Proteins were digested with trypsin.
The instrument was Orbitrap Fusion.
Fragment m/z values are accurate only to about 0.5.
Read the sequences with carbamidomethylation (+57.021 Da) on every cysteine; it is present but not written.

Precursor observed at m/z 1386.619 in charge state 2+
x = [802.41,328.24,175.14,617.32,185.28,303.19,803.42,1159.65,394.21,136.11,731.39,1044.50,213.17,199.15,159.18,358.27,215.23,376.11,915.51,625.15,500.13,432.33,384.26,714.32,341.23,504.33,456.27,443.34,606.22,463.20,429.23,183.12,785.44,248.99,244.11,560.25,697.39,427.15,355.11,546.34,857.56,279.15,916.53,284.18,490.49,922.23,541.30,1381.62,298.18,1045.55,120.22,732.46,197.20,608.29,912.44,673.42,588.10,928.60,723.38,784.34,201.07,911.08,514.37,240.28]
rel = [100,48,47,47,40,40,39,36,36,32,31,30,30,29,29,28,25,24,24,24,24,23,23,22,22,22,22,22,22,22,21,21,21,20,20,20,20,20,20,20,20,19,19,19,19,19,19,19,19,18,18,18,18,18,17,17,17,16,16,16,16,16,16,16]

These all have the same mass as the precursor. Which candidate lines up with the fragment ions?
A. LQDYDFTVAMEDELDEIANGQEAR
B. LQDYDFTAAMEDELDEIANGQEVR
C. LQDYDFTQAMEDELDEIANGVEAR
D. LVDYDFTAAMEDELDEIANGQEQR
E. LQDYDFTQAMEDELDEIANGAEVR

D.

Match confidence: 0.99
Identified fragments: 120.22: imm. F, 136.11: imm. Y, 175.14: y1, 185.28: a2, 213.17: b2, 303.19: y2, 328.24: b3, 432.33: y3, 463.20: a4, 560.25: y4, 606.22: b5, 617.32: y5, 714.32: y6-NH3, 731.39: y6, 732.46: y6 iso1, 785.44: y7-NH3, 802.41: y7, 803.42: y7 iso1, 915.51: y8, 1044.50: y9, 1045.55: y9 iso1, 1159.65: y10